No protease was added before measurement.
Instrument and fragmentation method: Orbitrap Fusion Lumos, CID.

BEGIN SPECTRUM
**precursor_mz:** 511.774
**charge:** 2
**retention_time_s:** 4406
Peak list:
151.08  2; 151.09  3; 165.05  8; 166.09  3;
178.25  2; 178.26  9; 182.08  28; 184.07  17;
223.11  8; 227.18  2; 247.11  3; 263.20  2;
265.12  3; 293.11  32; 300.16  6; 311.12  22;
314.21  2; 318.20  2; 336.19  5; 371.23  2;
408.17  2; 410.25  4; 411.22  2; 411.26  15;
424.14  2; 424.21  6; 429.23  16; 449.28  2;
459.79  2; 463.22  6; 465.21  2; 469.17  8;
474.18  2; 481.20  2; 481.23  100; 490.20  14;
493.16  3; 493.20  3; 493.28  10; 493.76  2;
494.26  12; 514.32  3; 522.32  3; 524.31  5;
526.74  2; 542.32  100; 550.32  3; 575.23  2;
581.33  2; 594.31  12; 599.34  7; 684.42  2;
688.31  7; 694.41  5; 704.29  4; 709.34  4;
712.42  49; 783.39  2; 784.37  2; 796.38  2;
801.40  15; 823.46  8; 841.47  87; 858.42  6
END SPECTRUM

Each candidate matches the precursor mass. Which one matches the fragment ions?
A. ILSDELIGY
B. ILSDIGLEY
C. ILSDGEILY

B
Matches among the b and y ions: 8 for A, 14 for B and 8 for C.

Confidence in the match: almost certain
Annotated peaks:
y1 182.08
b2 227.18
y2-H2O 293.11
internal-GLE 300.16
y2 311.12
b3 314.21
b4-H2O 411.22
y3 424.21
b4 429.23
y4-H2O 463.22
y4 481.23
a5 514.32
b5-H2O 524.31
b5 542.32
b6-H2O 581.33
y5 594.31
b6 599.34
a7 684.42
b7-H2O 694.41
y6 709.34
b7 712.42
y7 796.38
b8-H2O 823.46
b8 841.47